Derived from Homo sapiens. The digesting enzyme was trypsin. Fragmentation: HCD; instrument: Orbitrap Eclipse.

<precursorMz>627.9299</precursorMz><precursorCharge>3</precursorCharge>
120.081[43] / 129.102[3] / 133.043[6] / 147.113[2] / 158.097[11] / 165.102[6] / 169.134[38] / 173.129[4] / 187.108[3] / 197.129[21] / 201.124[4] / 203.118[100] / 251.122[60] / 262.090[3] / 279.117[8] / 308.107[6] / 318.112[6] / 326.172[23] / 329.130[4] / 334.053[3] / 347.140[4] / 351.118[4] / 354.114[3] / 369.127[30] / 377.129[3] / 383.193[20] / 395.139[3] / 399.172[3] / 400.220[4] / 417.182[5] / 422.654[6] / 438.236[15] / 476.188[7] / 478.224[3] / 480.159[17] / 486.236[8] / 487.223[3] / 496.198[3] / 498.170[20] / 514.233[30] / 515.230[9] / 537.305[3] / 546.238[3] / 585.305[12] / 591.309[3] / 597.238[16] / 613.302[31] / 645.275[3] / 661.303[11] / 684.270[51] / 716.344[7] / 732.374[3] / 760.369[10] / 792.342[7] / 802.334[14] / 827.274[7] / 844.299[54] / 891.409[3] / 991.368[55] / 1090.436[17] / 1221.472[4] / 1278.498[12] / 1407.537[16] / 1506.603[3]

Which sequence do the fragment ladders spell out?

Taking the precursor at m/z 627.9299 with its charge of 3+, we get a neutral mass of 1880.768 Da.

The y ions, taken from the C-terminus, build up from water plus a proton (19.018):
y1 147.113: +128.095 = K
y2 369.127: +222.014 = C(+119.00)
y3 498.170: +129.043 = E
y4 597.238: +99.068 = V
y5 684.270: +87.032 = S
y6 844.299: +160.029 = C(+57.02)
y7 991.368: +147.069 = F
y8 1090.436: +99.068 = V
y9 1221.472: +131.036 = M
y10 1278.498: +57.026 = G
y11 1407.537: +129.039 = E
y12 1506.603: +99.066 = V
MH+ - last y ion: 375.17 = a gap (residues unknown)

b ladder as read from the N-terminus, with a proton (1.007) as the base:
b2 279.117: +278.110 = a gap, perhaps D + Y, or F + M
b 661.303: +382.186 = a gap (residues unknown)
b 792.342: +131.039 = M
b 891.409: +99.067 = V

Joining the ladders at b 279.117 and y 1506.603: 97.06 = P

Partial sequence: [278.110]PVEGMVFC[Carbamidomethyl]SVEC[Cysteinyl]K.

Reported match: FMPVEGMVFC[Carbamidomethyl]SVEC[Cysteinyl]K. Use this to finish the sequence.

Gap 278.110 -> FM (278.109)
Its calculated mass is 1880.764 Da, and the precursor gives 1880.768.

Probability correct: 90%
Marked peaks: 120.081: Imm-F, 129.102: y1-H2O+, 133.043: Imm-C(cam), 147.113: y1+, 169.134: int PV-CO, 187.108: int SV, 197.129: int PV, 251.122: a2+, 279.117: b2+, 308.107: int FC[Carbamidomethyl], 318.112: int EGM, 326.172: int PVE, 329.130: int C[Carbamidomethyl]SV-H2O, 347.140: int C[Carbamidomethyl]SV, 351.118: y2-H2O+, 369.127: y2+, 377.129: int FC[Carbamidomethyl]S-H2O, 383.193: int PVEG, 395.139: int FC[Carbamidomethyl]S, 417.182: int VEGM, 422.654: y6++, 480.159: y3-H2O+, 498.170: y3+, 514.233: int PVEGM, 597.238: y4+, 613.302: int PVEGMV, 661.303: b6+, 684.270: y5+, 792.342: b7+, 802.334: y13++, 827.274: y6-NH3+, 844.299: y6+, 891.409: b8+, 991.368: y7+, 1090.436: y8+, 1221.472: y9+, 1278.498: y10+, 1407.537: y11+, 1506.603: y12+